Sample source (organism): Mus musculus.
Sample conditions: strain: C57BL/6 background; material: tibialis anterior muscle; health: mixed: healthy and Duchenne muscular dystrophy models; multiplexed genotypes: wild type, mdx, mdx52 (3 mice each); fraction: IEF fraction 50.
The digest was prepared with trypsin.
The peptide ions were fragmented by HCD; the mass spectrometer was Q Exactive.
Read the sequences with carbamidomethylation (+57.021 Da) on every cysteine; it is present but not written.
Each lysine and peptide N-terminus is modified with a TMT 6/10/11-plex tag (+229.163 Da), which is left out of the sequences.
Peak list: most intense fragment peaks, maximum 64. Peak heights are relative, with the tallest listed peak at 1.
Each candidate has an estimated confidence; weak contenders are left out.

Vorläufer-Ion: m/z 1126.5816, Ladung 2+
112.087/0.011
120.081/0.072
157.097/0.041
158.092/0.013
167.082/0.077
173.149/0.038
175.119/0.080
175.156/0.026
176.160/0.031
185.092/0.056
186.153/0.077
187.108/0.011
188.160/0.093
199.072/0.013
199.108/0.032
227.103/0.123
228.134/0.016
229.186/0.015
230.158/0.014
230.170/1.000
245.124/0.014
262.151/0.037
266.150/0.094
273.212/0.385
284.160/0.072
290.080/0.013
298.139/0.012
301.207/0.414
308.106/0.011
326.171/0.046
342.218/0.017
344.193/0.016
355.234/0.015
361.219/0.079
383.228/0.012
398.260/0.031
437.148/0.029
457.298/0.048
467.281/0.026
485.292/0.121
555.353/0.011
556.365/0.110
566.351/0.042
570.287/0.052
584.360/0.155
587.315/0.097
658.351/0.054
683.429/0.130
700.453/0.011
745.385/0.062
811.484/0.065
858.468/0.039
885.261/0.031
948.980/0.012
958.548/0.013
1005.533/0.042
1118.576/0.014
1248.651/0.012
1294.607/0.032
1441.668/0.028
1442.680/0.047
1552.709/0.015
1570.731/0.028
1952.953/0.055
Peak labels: 112.087 = R-NH3 immonium | 120.081 = F immonium | 157.097 = int(PS-CO) | 158.092 = y1-NH3 | 167.082 = int(PS-H2O) | 175.119 = y1 | 185.092 = int(PS) | 187.108 = int(SV) | 199.108 = int(PE-CO) | 227.103 = int(PE) | 228.134 = int(VQ) | 230.170 = intact tag | 245.124 = y2-NH3 | 262.151 = y2 | 266.150 = int(PSV-H2O) | 273.212 = a1 | 284.160 = int(PSV) | 290.080 = int(CE) | 298.139 = int(APE) | 301.207 = b1 | 308.106 = int(FC) | 326.171 = int(PEV) | 344.193 = y3-NH3 | 361.219 = y3 | 383.228 = int(PSVV) | 398.260 = b2 | 437.148 = int(FCE) | 457.298 = a3 | 467.281 = b3-H2O | 485.292 = b3 | 556.365 = a4 | 566.351 = b4-H2O | 570.287 = y5-NH3 | 584.360 = b4 | 587.315 = y5 | 658.351 = y6 | 683.429 = b5 | 745.385 = y7 | 811.484 = b6 | 858.468 = y8 | 958.548 = b7 | 1005.533 = y9 | 1118.576 = b8 | 1294.607 = y11 | 1441.668 = y12 | 1442.680 = y12 iso1 | 1552.709 = y13-NH3
Match: APSVVQFCEFLSAPEVSR - 99%
Elemental formula: C98[13C]4H159N24[15N]O30S
Monoisotopic mass: 2251.1510 Da
Share of listed intensity explained: 89%
Cleavages seen: 16 of 17
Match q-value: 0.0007
Species: Mus musculus